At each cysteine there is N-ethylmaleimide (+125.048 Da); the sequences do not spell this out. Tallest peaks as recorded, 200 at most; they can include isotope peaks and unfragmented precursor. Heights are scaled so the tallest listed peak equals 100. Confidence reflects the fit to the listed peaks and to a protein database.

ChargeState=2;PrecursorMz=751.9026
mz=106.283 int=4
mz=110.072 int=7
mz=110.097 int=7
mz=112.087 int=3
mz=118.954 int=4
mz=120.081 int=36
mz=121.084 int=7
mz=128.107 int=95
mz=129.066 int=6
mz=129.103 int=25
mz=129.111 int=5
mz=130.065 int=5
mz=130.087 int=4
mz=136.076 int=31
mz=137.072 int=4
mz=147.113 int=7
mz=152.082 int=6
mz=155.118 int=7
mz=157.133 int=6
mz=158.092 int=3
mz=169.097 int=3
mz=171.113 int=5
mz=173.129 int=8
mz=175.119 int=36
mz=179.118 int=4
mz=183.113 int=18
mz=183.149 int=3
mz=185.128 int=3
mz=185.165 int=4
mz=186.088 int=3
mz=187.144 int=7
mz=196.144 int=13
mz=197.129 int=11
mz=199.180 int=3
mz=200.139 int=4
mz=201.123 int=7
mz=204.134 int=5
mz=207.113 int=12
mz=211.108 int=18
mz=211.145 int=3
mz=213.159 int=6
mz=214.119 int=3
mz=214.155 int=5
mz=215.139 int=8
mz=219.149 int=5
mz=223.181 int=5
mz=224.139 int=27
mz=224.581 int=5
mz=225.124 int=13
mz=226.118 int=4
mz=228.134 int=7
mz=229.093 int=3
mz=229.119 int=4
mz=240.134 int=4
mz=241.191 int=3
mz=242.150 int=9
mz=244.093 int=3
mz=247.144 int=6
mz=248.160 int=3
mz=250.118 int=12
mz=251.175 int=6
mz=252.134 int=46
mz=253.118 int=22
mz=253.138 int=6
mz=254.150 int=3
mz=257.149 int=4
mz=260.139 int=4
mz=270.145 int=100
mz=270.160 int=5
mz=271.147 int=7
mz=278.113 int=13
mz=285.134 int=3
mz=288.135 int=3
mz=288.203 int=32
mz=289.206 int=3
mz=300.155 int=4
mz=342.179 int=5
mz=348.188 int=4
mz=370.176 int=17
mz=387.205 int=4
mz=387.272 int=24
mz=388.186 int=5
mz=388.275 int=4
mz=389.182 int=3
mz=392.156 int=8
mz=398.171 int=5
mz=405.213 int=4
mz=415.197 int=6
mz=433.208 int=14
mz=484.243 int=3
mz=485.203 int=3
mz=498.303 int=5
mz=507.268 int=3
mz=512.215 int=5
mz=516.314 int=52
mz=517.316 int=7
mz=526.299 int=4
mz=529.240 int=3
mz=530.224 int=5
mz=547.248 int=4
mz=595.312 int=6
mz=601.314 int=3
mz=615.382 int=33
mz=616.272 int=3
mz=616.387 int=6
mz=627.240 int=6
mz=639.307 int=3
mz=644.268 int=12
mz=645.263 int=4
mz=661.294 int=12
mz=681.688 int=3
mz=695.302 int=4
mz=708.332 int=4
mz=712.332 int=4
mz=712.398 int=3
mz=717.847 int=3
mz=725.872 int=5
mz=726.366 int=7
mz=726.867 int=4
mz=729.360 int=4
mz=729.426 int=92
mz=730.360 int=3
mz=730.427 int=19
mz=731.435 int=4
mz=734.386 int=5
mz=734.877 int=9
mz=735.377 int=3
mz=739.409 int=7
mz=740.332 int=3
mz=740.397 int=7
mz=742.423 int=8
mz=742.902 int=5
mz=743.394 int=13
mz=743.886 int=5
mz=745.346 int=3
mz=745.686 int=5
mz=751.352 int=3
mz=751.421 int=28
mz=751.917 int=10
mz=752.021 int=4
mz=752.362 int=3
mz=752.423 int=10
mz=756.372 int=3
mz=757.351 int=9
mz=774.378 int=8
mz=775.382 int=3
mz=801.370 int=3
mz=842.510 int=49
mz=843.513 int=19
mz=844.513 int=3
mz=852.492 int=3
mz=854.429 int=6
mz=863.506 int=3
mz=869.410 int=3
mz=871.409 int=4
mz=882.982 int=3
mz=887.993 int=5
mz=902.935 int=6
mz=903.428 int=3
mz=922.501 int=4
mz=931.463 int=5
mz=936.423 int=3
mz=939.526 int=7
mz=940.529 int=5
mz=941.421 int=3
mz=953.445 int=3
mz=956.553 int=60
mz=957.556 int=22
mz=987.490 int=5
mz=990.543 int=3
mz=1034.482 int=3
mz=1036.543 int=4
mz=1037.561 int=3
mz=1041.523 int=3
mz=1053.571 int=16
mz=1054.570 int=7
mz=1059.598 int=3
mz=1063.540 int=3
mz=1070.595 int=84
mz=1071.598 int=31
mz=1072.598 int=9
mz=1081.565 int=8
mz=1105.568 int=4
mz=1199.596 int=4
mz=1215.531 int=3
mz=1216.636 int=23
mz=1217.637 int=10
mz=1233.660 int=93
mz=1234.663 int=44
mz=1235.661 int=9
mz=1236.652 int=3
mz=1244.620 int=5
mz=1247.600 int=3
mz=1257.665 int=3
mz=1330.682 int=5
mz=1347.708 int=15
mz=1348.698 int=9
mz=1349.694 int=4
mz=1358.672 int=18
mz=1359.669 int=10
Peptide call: no reliable match
Precursor neutral mass: 1501.791 Da

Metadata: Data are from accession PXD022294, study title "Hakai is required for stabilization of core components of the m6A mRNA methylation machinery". Organism of origin: Drosophila melanogaster. The protease here was trypsin. Spectra were recorded on Q Exactive Plus using HCD fragmentation.